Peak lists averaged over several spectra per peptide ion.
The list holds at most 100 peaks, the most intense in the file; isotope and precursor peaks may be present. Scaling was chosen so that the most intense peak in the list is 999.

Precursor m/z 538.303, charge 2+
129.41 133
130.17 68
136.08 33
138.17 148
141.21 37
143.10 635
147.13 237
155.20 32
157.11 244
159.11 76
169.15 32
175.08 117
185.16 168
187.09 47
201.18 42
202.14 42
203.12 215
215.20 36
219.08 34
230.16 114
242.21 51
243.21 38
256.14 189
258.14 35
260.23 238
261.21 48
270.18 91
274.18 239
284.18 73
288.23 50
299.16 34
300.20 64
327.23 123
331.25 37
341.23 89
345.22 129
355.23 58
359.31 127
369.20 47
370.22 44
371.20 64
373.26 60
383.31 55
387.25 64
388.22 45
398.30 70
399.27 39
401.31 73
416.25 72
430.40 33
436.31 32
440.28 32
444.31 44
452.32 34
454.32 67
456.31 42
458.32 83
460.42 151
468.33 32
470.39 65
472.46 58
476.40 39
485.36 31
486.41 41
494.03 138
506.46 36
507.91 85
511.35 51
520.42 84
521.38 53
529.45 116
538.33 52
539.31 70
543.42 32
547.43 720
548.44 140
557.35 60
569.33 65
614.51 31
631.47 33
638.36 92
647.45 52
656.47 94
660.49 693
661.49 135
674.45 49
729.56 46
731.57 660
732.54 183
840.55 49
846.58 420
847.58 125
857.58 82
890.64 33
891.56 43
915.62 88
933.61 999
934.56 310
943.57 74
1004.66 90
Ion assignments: {"147.13": "y1", "260.23": "y2", "359.31": "y3", "460.42": "y4", "547.43": "y5", "274.18": "y5++", "660.49": "y6", "731.57": "y7", "846.58": "y8", "933.61": "y9", "1004.66": "y10", "143.10": "b2", "230.16": "b3", "345.22": "b4", "416.25": "b5", "242.21": "y2-H2O", "341.23": "y3-H2O", "915.62": "y9-H2O", "494.03": "y10-H2O++", "327.23": "b4-H2O", "398.30": "b5-H2O", "511.35": "b6-H2O", "548.44": "y5 isotope", "661.49": "y6 isotope", "732.54": "y7 isotope", "847.58": "y8 isotope", "934.56": "y9 isotope"}
Candidates, best first:
  AASDALSTVLK (99%)
Modified residues: none
Bond coverage: 10 of 10

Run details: This one is from Zea mays. Peptides were fragmented with HCD. Expect fragment mass errors of up to 0.5 m/z.